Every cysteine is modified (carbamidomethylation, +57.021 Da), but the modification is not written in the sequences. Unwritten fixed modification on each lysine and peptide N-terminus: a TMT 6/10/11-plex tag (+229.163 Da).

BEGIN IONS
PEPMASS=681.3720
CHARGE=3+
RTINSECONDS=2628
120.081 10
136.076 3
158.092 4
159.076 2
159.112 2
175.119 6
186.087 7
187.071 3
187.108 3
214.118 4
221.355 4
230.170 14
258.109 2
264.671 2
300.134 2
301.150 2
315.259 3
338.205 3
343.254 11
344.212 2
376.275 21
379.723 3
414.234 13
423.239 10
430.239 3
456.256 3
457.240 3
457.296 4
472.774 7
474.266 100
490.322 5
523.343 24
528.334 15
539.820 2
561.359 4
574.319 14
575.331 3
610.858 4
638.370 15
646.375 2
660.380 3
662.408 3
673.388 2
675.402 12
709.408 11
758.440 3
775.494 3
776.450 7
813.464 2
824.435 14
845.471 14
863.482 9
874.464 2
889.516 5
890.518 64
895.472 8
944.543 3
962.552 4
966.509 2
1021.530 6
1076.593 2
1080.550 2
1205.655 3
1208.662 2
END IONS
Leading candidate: NIAFTSVNAADADFK (confidence 99%)
Modified residues: only the fixed ones
Calculated monoisotopic mass: 2041.0886 Da
Error: +2.7 ppm
Share of listed intensity explained: 38%
Cleavages seen: 14 of 14
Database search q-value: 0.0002
Residues whose order the peaks leave open: none
Fragment assignments: y_1 +K = 376.275, y_2 +F = 523.343, y_3 +D = 638.370, y_4 +A = 709.408, y_5 +D = 824.435, y_6 +A = 895.472, y_7 +A = 966.509, y_8 +N = 1080.550, b_1 +N = 344.212, b_2 +I = 457.296, b_3 +A = 528.334, b_4 +F = 675.402, b_5 +T = 776.450, b_6 +S = 863.482, b_7 +V = 962.552, b_8 +N = 1076.593, b_5-H2O = 758.440, b_6-H2O = 845.471, b_7-H2O = 944.543, internal-AAD = 258.109, internal-SVN = 301.150, imm F = 120.081, tag ion = 230.170

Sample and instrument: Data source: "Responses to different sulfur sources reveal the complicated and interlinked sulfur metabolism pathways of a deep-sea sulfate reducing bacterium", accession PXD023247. Species: Oceanidesulfovibrio marinus. Recorded for this sample: run type: fraction series; strain: CS1; material: cells. The proteins underwent trypsin digestion. Acquisition details: instrument Q Exactive Plus, fragmentation HCD.